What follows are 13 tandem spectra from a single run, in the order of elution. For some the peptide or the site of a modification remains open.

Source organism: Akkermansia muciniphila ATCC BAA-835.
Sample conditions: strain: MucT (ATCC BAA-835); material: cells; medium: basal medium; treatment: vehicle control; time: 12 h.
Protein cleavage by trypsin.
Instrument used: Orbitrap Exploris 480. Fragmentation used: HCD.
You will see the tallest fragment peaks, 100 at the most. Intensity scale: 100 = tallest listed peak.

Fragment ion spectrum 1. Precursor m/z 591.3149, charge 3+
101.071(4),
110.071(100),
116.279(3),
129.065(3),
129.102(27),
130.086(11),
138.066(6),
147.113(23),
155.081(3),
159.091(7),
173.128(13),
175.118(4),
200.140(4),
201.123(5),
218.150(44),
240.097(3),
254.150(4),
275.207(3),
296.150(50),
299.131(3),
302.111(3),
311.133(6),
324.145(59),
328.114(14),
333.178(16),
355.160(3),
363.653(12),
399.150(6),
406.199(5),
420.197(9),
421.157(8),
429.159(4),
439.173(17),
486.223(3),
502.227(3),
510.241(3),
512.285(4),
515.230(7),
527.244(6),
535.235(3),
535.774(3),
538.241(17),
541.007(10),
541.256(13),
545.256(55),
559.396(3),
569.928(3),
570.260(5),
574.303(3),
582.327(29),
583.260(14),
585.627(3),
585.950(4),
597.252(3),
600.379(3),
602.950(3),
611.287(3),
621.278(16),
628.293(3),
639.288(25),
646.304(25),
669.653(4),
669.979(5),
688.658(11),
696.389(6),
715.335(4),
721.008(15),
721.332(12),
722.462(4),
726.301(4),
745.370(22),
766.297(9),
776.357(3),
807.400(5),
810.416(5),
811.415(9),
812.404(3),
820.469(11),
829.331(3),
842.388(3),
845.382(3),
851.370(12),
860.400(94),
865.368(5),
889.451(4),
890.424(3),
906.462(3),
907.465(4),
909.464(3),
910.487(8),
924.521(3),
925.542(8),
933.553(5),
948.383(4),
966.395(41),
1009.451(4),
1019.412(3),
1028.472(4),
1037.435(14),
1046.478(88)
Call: no reliable match

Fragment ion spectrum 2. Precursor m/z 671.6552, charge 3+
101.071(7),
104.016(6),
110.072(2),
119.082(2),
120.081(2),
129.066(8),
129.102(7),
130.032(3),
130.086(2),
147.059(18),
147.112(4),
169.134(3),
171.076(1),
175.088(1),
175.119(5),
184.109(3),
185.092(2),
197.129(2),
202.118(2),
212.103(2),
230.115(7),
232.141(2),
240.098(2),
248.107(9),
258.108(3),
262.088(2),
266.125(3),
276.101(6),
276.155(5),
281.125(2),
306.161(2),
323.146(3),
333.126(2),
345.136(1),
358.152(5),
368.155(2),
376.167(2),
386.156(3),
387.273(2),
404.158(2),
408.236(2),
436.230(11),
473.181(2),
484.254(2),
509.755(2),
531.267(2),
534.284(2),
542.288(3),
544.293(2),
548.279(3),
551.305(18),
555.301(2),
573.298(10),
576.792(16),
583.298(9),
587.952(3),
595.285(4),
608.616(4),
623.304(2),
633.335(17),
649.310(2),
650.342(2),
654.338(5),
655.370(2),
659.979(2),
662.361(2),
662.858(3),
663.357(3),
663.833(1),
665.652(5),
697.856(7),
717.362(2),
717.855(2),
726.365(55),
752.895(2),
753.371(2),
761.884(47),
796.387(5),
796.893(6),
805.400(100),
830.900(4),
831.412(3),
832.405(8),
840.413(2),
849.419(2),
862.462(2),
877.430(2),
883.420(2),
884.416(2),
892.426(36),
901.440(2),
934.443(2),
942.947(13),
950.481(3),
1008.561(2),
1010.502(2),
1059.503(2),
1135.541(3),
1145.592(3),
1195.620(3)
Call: GATC(pam)SAGELGQTSIDYRGR - good
Species: Akkermansia muciniphila
Residues whose order the peaks leave open: G1-A2, T12-D15, Y16-R17
What each peak is: y15++ = 805.400 | y13++ = 726.365 | y14++ = 761.884 | y16++ = 892.426 | y4 = 551.305 | y11++ = 633.335 | y10++ = 576.792 | y17++ = 942.947 | int(TC(pam)-CO) = 248.107 | b2 = 129.066 | y12++ = 697.856 | b3 = 230.115 | a2 = 101.071 | int(TC(pam)) = 276.101 | y15-NH3++ = 796.893 | p-H2O+++ = 665.652 | y1 = 175.119 | y4++ = 276.155 | y16+++ = 595.285 | int(AGE) = 258.108 | y9++ = 548.279 | y10-NH3 = 1135.541 | b3-H2O = 212.103 | y8++ = 484.254 | y7-NH3 = 849.419 | y16-H2O++ = 883.420 | int(AGE-H2O) = 240.098 | a3 = 202.118 | y14-NH3++ = 753.371 | y4-NH3 = 534.284 | int(C(pam)S) = 262.088 | y13-H2O++ = 717.362 | b5-H2O = 473.181 | y13-NH3++ = 717.855 | y5-NH3 = 649.310 | y2 = 232.141 | b4 = 404.158 | y17-NH3++ = 934.443 | int(C(pam)SA) = 333.126 | a4 = 376.167

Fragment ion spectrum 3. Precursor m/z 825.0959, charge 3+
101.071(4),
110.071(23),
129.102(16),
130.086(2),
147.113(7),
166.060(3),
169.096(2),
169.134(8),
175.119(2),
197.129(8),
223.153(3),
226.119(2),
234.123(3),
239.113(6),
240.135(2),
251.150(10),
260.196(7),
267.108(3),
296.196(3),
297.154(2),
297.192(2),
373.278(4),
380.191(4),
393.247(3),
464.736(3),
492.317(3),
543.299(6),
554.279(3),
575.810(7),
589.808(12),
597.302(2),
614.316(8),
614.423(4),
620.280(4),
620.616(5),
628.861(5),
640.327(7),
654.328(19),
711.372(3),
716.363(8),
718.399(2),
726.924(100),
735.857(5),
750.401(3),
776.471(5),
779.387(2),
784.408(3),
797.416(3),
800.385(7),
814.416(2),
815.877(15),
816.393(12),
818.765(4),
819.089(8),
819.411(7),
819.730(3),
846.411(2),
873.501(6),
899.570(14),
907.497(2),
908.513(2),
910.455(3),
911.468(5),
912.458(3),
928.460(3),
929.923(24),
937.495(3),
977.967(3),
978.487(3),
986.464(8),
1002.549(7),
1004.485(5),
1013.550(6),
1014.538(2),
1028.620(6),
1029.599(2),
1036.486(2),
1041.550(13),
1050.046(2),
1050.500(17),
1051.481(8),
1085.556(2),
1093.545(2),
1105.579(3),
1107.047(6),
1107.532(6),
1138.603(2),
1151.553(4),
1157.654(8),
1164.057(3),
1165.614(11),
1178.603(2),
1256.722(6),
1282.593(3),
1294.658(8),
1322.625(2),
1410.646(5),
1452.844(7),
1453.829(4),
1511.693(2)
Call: TFIRHEGSIHEYESGDIQLLK with an M+1 precursor - firm
Species: Akkermansia muciniphila
Residues whose order the peaks leave open: T1-R4, H5-E6, G7-S8, S14-D16
What each peak is: b16++ = 929.923 | immonium H = 110.071 | b11++ = 654.328 | b18++ = 1050.500 | y1-H2O = 129.102 | b9 = 1041.550 | b10++ = 589.808 | y10 = 1165.614 | b17++ = 986.464 | y12++ = 716.363 | p-NH3+++ = 819.089 | y11 = 1294.658 | y9 = 1002.549 | b13++ = 800.385 | y1 = 147.113 | y2 = 260.196 | a9 = 1013.550 | b19++ = 1107.047 | y8 = 873.501 | b12++ = 735.857 | immonium Q = 101.071 | int(IHE) = 380.191 | p-H2O+++ = 818.765 | y5 = 614.423 | y3 = 373.278 | b8-H2O = 910.455 | y17++ = 977.967 | b6 = 784.408 | b8++ = 464.736 | b8 = 928.460 | y1-NH3 = 130.086 | b10 = 1178.603

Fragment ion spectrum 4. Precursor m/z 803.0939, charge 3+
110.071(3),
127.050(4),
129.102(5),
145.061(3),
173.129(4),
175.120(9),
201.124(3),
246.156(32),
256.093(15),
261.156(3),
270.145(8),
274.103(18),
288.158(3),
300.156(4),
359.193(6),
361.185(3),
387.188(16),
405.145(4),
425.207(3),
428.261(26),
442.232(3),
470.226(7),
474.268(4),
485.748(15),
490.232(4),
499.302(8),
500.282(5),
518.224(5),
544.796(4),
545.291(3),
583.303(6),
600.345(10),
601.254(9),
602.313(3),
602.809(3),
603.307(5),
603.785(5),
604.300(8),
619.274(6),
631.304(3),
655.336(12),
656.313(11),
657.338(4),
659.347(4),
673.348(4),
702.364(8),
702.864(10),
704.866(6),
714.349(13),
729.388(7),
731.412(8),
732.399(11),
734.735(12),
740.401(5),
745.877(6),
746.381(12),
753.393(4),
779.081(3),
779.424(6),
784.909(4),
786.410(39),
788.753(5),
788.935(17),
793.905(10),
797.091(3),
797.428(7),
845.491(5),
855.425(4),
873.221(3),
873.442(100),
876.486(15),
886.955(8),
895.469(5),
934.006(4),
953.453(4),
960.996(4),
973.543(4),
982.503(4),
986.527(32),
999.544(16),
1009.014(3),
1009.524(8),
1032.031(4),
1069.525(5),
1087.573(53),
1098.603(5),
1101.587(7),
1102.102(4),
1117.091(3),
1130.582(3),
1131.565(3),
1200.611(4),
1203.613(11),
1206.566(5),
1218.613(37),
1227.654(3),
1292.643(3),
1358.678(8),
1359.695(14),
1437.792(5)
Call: GMPVRDTGRPIEVPVGQC(pam)VLGR - fair
What each peak is: y14-NH3++ = 788.935 | y9 = 999.544 | y16++ = 876.486 | b9++ = 485.748 | b12++ = 655.336 | b6 = 656.313 | y1 = 175.120 | b17-NH3++ = 886.955 | p-NH3+++ = 797.428 | y20-NH3++ = 1101.587 | b13++ = 704.866 | y9++ = 500.282 | b17++ = 895.469 | y13 = 1437.792 | y10 = 1098.603 | b19++ = 1032.031 | b18++ = 982.503 | y17++ = 934.006 | b14++ = 753.393 | b9-NH3 = 953.453 | b21++ = 1117.091 | b12-NH3 = 1292.643 | y11 = 1227.654 | p-H2O+++ = 797.091

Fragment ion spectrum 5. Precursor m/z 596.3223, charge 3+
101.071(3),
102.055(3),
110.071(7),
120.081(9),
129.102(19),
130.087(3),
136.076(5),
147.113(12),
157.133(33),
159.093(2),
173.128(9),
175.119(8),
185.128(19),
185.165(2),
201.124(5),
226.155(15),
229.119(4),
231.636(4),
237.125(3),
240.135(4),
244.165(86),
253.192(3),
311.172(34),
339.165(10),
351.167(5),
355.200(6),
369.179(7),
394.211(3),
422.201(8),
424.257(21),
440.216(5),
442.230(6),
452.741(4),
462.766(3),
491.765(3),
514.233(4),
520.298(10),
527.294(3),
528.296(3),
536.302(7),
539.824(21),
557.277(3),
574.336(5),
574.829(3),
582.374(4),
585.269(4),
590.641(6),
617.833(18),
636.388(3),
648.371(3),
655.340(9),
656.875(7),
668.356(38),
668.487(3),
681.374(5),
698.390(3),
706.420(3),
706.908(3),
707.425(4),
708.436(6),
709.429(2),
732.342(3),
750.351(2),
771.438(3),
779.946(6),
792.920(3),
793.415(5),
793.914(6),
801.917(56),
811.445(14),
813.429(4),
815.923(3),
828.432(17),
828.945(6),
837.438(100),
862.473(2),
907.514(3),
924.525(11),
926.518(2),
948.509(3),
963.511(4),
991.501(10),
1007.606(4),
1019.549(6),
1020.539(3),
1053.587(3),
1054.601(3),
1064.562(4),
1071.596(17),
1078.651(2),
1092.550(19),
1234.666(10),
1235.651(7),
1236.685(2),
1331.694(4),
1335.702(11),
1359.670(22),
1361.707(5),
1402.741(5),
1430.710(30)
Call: LAN(-nh3)GLTYFIRPNAEPK - fair
What each peak is: y15++ = 837.438 | y2 = 244.165 | y14++ = 801.917 | y11++ = 668.356 | a4 = 311.172 | a2 = 157.133 | b2 = 185.128 | y1-H2O = 129.102 | y10++ = 617.833 | y9 = 1071.596 | y15-H2O++ = 828.432 | y2-H2O = 226.155 | y7 = 811.445 | y1 = 147.113 | y8 = 924.525 | y11 = 1335.702 | y10 = 1234.666 | b4 = 339.165 | immonium F = 120.081 | y6 = 655.340 | y9++ = 536.302 | int(N(-nh3)GLT) = 369.179 | y3-H2O = 355.200 | p-NH3+++ = 590.641 | y14-H2O++ M+2 = 793.914 | immonium Y = 136.076 | y14-H2O++ M+1 = 793.415 | y14-H2O++ = 792.920 | y8++ = 462.766 | immonium E = 102.055 | y1-NH3 = 130.087 | y9-H2O++ = 527.294 | y9-H2O = 1053.587

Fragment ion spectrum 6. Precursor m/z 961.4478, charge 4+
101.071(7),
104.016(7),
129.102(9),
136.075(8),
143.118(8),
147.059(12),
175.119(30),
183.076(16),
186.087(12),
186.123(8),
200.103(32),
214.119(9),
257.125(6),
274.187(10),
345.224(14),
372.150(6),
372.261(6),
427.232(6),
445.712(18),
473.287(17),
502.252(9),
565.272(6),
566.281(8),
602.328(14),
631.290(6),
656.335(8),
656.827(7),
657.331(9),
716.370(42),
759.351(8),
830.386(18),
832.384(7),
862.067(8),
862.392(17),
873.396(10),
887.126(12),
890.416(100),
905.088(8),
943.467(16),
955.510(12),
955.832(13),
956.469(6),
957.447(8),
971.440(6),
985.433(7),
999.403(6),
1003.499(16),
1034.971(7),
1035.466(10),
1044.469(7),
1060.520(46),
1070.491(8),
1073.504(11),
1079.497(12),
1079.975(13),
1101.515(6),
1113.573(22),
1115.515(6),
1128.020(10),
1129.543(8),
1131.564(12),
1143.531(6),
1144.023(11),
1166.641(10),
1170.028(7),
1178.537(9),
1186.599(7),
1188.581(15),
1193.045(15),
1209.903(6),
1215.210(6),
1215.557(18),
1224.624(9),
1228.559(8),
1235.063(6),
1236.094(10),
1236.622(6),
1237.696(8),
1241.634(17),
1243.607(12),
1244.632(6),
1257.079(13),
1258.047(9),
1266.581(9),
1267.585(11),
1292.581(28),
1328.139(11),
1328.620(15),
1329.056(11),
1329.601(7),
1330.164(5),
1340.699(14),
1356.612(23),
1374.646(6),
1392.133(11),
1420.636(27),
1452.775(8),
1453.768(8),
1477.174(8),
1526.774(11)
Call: AQGGIAAVWDRNDSFEDHVADTLDAGAGLC(pam)NEQAVR - good
Species: Akkermansia muciniphila
Residues whose order the peaks leave open: A1-Q2, G4-I5, A6-D13, S14-H18
What each peak is: y7 = 890.416 | y9 = 1060.520 | y6 = 716.370 | b2 = 200.103 | y1 = 175.119 | b24++ = 1292.581 | b28++ = 1420.636 | b26++ = 1356.612 | y7++ = 445.712 | y23+++ = 830.386 | y4 = 473.287 | b2-NH3 = 183.076 | y8 = 1003.499 | y11 = 1188.581 | y22-NH3++ = 1193.045 | y3 = 345.224 | y5 = 602.328 | y10 = 1131.564 | int(QG) = 186.087 | b27++ = 1392.133 | y7-NH3 = 873.396 | b19++ M+1 = 1035.466 | b21++ = 1128.020 | y2 = 274.187 | y8++ = 502.252 | b22++ = 1178.537 | y10++ = 566.281 | b20++ = 1070.491 | b29++ = 1477.174 | b24+++ = 862.067 | b18++ = 985.433 | b22-NH3++ = 1170.028 | b19++ = 1034.971 | immonium Q = 101.071 | b23++ = 1235.063 | int(NEQ) = 372.150 | b3 = 257.125 | b5 = 427.232 | y13 = 1374.646 | y34+++ = 1215.210

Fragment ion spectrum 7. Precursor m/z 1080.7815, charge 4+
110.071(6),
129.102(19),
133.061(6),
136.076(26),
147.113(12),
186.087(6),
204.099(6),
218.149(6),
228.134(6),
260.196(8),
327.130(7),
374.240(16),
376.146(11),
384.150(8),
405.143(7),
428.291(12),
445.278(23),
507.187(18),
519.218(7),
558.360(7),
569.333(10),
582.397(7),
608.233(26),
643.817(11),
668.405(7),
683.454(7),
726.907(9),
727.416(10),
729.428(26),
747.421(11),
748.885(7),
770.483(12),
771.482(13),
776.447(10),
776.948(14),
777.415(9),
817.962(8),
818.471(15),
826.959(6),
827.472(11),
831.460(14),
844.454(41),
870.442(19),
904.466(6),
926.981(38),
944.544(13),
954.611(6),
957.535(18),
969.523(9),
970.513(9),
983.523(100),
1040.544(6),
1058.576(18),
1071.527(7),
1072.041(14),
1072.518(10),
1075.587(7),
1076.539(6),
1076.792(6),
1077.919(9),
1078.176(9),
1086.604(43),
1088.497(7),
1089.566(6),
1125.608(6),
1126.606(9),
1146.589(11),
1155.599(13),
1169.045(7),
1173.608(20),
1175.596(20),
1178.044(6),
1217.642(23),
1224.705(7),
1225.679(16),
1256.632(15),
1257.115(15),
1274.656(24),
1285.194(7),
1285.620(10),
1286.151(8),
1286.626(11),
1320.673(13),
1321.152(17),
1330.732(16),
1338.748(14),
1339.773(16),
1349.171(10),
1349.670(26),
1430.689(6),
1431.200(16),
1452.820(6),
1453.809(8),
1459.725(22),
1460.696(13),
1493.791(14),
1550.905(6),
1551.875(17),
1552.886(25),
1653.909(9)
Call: AVVDRYKAHDMPLGWLLPN(deam)DGYGAGYGQTDTLDGNIANLK - good
Species: Akkermansia muciniphila
Residues whose order the peaks leave open: A1-H9, P12-L13, G14-W15, P18-N19, D20-G21, G27-Q28, G34-N35
What each peak is: b17++ = 983.523 | y8 = 844.454 | b16++ = 926.981 | immonium Y = 136.076 | y7 = 729.428 | b25++ = 1349.670 | y12 = 1274.656 | y4 = 445.278 | y14 = 1459.725 | y11 = 1173.608 | b21++ = 1175.596 | y1-H2O = 129.102 | b15++ = 870.442 | y9 = 957.535 | y10 = 1058.576 | b24++ = 1321.152 | y3 = 374.240 | b26++ = 1431.200 | y12-H2O = 1256.632 | b22++ = 1257.115 | y28-NH3++ = 1460.696 | b10 = 1155.599 | y1 = 147.113 | b11++ = 643.817 | b11 = 1286.626 | b23++ = 1285.620 | y2 = 260.196 | y5 = 558.360 | y23-H2O++ = 1169.045 | b13++ = 748.885 | int(GQ) = 186.087 | immonium H = 110.071 | y23++ = 1178.044 | p-NH3++++ = 1076.539 | b9 = 1040.544 | b19++ = 1089.566 | int(NI) = 228.134 | p-NH3++++ M+1 = 1076.792

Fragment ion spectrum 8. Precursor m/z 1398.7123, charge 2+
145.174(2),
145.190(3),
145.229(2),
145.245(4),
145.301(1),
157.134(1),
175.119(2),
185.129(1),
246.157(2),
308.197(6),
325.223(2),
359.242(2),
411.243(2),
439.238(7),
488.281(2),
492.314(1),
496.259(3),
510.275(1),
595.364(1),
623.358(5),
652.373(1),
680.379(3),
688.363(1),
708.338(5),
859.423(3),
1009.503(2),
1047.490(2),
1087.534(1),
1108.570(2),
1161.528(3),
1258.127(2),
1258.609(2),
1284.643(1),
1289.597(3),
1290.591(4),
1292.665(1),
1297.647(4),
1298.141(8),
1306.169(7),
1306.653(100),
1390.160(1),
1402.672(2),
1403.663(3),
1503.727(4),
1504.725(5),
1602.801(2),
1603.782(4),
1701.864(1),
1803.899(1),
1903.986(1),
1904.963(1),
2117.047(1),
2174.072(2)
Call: ALPPLMGPDTTVVTLQNGMGNAEEIAR with an M+1 precursor - fair / ALPPLMGPDTTVVTLQ(deam)NGMGNAEEIAR - speculative / ALPPLMGPDTTVVTLQN(deam)GMGNAEEIAR - speculative
Species: Akkermansia muciniphila
What each peak is under the best match: y25-NH3++ M+1 = 1298.141 | y25++ = 1306.169 | int(PPLM) = 439.238 | int(LPP) = 308.197 | b6 = 623.358 | y14 M+1 = 1504.725 | y25-NH3++ = 1297.647 | y14 = 1503.727 | y12 M+1 = 1290.591 | y12 = 1289.597 | int(PPLMG) = 496.259 | y8 = 859.423 | b7 = 680.379 | y11 = 1161.528 | y15 = 1602.801 | y13 = 1402.672 | y10 = 1047.490 | y3 = 359.242 | y4 = 488.281 | y1 = 175.119 | y2 = 246.157 | a2 = 157.134 | y18 = 1903.986 | b2 = 185.129 | b5 = 492.314 | y6 = 688.363 | a6 = 595.364 | y16 = 1701.864

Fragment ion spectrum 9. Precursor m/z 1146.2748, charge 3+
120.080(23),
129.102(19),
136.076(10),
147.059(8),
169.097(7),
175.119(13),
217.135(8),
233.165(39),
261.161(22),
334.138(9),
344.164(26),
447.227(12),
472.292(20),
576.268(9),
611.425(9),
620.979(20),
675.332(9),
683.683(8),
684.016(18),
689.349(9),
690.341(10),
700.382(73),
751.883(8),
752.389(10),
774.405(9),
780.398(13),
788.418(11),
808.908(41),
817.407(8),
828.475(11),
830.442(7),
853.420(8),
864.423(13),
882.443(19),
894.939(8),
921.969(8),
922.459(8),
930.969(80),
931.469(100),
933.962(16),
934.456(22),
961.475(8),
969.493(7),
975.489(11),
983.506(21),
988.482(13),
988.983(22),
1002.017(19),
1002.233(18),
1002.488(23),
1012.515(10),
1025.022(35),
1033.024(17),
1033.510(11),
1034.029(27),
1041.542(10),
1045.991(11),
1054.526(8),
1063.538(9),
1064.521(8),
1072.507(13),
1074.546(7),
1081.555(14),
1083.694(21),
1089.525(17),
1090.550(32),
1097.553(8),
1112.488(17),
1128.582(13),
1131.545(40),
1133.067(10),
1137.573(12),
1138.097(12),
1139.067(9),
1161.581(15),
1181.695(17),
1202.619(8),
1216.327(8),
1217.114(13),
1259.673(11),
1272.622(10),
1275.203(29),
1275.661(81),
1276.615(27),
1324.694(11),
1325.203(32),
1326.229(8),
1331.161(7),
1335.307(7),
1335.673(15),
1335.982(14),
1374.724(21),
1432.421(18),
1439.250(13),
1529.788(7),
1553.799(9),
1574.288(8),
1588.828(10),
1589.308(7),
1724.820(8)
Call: IFADLEVVPDEEYSDKFN(deam)QIPLSLAVKLDK - speculative / IFADLEVVPDEEYSDKFNQ(deam)IPLSLAVKLDK - speculative
What each peak is under the best match: y22++ = 1275.661 | a2 = 233.165 | y23++ = 1325.203 | immonium F = 120.080 | b2 = 261.161 | y10 = 1083.694 | y24++ = 1374.724 | y1-H2O = 129.102 | b10-H2O = 1081.555 | y25++ = 1439.250 | b4 = 447.227 | b7 = 788.418 | y28++ = 1588.828 | immonium Y = 136.076 | b6 = 689.349

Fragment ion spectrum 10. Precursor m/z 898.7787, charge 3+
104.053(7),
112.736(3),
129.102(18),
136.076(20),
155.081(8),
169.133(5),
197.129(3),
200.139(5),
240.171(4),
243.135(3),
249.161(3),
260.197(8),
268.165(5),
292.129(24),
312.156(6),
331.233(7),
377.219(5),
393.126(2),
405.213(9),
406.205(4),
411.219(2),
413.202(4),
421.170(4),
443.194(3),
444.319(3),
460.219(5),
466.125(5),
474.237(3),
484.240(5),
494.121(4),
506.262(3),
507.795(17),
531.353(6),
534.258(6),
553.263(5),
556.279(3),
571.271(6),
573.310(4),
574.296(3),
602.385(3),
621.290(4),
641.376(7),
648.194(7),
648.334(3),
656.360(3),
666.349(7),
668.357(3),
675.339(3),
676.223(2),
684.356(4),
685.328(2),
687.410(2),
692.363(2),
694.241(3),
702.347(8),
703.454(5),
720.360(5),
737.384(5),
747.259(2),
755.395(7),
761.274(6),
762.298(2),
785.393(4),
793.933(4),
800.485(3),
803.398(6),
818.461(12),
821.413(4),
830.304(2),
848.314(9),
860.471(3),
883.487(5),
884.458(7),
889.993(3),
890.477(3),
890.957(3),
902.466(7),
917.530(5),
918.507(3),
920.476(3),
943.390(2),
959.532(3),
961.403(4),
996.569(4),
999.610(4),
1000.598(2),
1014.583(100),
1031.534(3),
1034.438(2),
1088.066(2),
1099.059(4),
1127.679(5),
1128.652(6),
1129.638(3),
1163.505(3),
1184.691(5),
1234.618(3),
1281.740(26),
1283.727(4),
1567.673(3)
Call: unassigned

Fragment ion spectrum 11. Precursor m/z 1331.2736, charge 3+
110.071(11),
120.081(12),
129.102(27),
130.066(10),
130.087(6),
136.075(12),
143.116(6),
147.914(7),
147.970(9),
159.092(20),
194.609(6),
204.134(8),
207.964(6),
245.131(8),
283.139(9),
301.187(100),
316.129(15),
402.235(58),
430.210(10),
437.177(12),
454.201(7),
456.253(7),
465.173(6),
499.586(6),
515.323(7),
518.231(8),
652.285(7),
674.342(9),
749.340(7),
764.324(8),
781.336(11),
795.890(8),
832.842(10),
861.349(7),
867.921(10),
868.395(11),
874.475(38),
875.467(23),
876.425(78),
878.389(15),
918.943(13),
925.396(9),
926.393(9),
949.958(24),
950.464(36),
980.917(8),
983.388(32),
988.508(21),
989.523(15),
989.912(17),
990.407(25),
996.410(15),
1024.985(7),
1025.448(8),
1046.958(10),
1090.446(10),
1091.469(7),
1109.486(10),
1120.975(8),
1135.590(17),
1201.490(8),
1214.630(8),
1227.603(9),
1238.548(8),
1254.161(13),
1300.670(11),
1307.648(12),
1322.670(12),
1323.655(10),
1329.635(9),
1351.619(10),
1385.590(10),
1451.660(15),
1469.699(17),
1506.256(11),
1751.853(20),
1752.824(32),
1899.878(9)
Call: GDTSKYESDPTGFDYWEIFPGQGNYFNPDFITPGK with an M+2 precursor - good
Species: Akkermansia muciniphila
Residues whose order the peaks leave open: G1-Y6, S8-D9, P10-F13, D14-W16, P20-Q22, G23-Y25, P28-F30, G34-K35
What each peak is: y3 = 301.187 | y16++ = 876.425 | y4 = 402.235 | y8 = 874.475 | y17++ M+1 = 950.464 | b9 = 983.388 | y1-H2O = 129.102 | b17++ M+1 = 990.407 | y17++ = 949.958 | y9 = 988.508 | immonium W = 159.092 | y16 = 1751.853 | y13 = 1469.699 | b17++ = 989.912 | y10 = 1135.590 | int(WE) = 316.129 | immonium F = 120.081 | immonium Y = 136.075 | b7 = 781.336 | y16-NH3++ = 867.921 | b13 = 1385.590 | int(FPGQ) = 430.210 | int(PGQ) = 283.139 | b16++ = 925.396 | y2 = 204.134 | b7-NH3 = 764.324 | b6 = 652.285 | y5 = 515.323 | y1-NH3 = 130.087

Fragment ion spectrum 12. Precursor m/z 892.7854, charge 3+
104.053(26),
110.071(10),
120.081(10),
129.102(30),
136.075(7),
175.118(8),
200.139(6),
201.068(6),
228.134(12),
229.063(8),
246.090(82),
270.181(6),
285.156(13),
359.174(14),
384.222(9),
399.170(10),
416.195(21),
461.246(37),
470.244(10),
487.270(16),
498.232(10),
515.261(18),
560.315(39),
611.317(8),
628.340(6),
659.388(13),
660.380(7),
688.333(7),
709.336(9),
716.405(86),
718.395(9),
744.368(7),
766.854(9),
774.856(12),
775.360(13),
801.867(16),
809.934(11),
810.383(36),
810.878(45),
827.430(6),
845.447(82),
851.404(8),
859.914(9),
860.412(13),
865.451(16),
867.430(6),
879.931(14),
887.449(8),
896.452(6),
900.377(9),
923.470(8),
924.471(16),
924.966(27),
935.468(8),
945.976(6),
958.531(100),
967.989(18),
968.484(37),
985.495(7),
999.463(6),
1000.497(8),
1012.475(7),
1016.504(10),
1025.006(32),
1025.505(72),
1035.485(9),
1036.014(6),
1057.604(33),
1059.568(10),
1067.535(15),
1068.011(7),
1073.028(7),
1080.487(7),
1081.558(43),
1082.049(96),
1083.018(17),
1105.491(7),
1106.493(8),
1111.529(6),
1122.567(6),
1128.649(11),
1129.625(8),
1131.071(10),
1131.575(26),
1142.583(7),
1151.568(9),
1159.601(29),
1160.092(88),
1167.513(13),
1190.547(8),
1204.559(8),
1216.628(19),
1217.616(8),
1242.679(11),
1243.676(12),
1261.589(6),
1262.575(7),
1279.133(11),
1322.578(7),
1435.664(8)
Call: MNIGVLNSGGDSPGLNAVIEGVVGAASR with a sodium ion in place of a proton (+21.982 Da); the site is not settled - good
Species: Akkermansia muciniphila
What each peak is: y10 = 958.531 | y8 = 716.405 | y9 = 845.447 | b2 = 246.090 | y22++ M+1 = 1025.505 | y23++ = 1081.558 | y6 = 560.315 | y5 = 461.246 | y21++ M+1 = 968.484 | y11 = 1057.604 | y22++ = 1025.006 | y25++ = 1159.601 | y20++ M+1 = 924.966 | immonium M = 104.053 | b4 = 416.195 | b5 = 515.261 | y21++ = 967.989 | y20++ = 924.471 | a5 = 487.270 | b3 = 359.174 | b12 = 1167.513 | y7 = 659.388 | int(NIG) = 285.156 | int(NI) = 228.134 | y13 M+1 = 1243.676 | y12 = 1128.649 | y13 = 1242.679 | y22-NH3++ = 1016.504 | b5-NH3 = 498.232 | b4-NH3 = 399.170 | y24++ = 1131.071 | int(NIGV) = 384.222 | y19-NH3++ = 887.449 | b6-NH3 = 611.317 | y1 = 175.118 | b2-NH3 = 229.063 | y23-NH3++ = 1073.028 | b11 = 1080.487 | b6 = 628.340 | int(IGV) = 270.181 | y24-NH3++ = 1122.567 | y18++ = 867.430 | y9-H2O = 827.430 | int(NI-CO) = 200.139

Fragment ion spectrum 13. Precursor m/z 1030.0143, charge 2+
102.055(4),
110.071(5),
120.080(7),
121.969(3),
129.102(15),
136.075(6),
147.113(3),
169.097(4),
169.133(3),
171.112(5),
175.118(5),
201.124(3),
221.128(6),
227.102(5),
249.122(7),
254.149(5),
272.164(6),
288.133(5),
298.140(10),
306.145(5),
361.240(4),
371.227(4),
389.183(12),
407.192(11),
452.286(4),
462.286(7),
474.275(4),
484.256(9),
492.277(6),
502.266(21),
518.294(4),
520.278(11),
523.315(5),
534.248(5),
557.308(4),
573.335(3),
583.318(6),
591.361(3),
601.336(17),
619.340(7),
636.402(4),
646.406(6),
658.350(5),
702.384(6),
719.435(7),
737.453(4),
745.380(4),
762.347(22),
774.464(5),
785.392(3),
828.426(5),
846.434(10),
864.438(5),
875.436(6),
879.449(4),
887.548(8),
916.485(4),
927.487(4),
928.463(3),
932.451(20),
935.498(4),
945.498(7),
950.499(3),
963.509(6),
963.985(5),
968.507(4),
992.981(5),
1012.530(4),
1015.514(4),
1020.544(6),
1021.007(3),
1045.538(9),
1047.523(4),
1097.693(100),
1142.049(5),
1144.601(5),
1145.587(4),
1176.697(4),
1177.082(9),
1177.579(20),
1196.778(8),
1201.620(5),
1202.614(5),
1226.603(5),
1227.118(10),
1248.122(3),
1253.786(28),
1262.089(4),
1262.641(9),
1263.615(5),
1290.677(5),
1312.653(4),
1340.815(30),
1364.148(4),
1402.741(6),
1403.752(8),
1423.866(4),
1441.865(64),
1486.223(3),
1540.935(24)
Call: PAEVAVCSTGVIGLPMPMMR - good
Species: Akkermansia muciniphila
Residues whose order the peaks leave open: P1-A2, V4-T9, P15-M16, P17-M19
What each peak is: y6 = 762.347 | y8 = 932.451 | b3 = 298.140 | y9 = 1045.538 | y7 = 875.436 | y4 = 534.248 | y1 = 175.118 | y10 = 1144.601 | y11 M+1 = 1202.614 | y11 = 1201.620 | immonium E = 102.055 | b2 = 169.097 | p-H2O++ = 1021.007